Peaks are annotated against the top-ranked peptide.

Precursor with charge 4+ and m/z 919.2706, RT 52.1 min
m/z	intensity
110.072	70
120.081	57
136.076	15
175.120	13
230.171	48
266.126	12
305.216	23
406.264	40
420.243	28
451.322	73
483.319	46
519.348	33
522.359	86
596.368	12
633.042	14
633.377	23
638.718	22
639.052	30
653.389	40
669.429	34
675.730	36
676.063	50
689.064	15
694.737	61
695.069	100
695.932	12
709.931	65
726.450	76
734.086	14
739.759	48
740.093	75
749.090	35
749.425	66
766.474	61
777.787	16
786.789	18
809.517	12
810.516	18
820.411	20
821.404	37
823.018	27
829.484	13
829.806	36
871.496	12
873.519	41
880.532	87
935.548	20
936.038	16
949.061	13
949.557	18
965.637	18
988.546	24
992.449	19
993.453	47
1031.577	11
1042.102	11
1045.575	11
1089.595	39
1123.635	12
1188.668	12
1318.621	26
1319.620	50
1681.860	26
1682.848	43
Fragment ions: {"y1": 451.322, "y2": 522.359, "y3": 669.429, "y4": 726.450, "y5": 873.519, "y6": 988.546, "y7": 1089.595, "y8": 1188.668, "b1": 420.243, "b3": 965.637, "b3(2+)": 483.319, "b5(2+)": 596.368, "b6(2+)": 653.389, "b7(2+)": 709.931, "b8(2+)": 766.474, "b9(2+)": 823.018, "b10(2+)": 880.532, "b11(2+)": 949.061, "b11(3+)": 633.042, "b12(3+)": 675.730, "b13(3+)": 694.737, "b14(3+)": 749.090, "b15(3+)": 786.789, "int. HQ": 266.126, "imm H": 110.072, "imm F": 120.081, "imm Y": 136.076, "intact tag": 305.216, "b11(3+) 13C": 633.377, "b12(3+) 13C": 676.063, "b13(3+) 13C": 695.069, "b14(3+) 13C": 749.425, "b11(2+) 13C": 949.557}
What it could be:
1. [+304.2071]-DLK[+304.2071]PENLLIDHQGYIQVTDFGFAK[+304.2071] (99%)
PTMs: a TMTpro tag on the N-terminus, a TMTpro tag on K3 and a TMTpro tag on K24
Chemical formula: C151[13C]21H268N34[15N]6O47
Precursor error: +5.3 ppm
Backbone bonds with an ion: 21 of 23
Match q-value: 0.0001
Species: Mus musculus

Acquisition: The sample was sourced from Mus musculus. Experimental condition: material: medial prefrontal cortex. The proteins underwent trypsin digestion. Instrument | Orbitrap Fusion Lumos.